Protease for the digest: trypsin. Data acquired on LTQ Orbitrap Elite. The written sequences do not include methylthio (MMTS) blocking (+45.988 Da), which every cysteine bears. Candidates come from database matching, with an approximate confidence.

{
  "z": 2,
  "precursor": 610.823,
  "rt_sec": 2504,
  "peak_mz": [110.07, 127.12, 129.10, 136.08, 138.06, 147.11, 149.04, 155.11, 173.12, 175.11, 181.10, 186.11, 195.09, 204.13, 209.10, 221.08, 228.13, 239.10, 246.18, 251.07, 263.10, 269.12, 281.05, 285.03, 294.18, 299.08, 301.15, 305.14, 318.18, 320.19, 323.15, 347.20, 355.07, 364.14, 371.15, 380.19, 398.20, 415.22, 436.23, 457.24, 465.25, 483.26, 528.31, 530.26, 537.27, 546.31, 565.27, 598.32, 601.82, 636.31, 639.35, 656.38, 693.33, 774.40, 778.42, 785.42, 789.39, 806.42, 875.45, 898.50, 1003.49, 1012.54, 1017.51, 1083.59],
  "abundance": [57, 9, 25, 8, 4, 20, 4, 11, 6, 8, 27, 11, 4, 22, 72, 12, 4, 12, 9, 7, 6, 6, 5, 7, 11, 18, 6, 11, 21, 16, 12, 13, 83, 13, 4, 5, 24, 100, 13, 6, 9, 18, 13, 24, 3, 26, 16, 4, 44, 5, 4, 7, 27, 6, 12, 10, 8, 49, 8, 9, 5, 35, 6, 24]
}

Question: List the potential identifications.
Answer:
- HANLEQLPNGK, secure, 99%

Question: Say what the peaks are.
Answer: 147.11 -> y1, 204.13 -> y2, 318.18 -> y3, 415.22 -> y4, 528.31 -> y5, 656.38 -> y6, 785.42 -> y7, 898.50 -> y8, 1012.54 -> y9, 1083.59 -> y10, 209.10 -> b2, 323.15 -> b3, 436.23 -> b4, 565.27 -> b5, 693.33 -> b6, 806.42 -> b7, 1017.51 -> b9, 301.15 -> y3-NH3, 398.20 -> y4-NH3, 639.35 -> y6-NH3, 305.14 -> b3-H2O, 789.39 -> b7-NH3, 778.42 -> a7, 601.82 -> precursor-H2O^2, 228.13 -> internal NL, 269.12 -> internal PNG, 110.07 -> imm(H)

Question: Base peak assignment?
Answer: m/z 415.22 is assigned as y4, that is, the last 4 residues (PNGK), charge 1+.

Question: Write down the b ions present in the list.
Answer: b2, b3, b4, b5, b6, b7 and b9.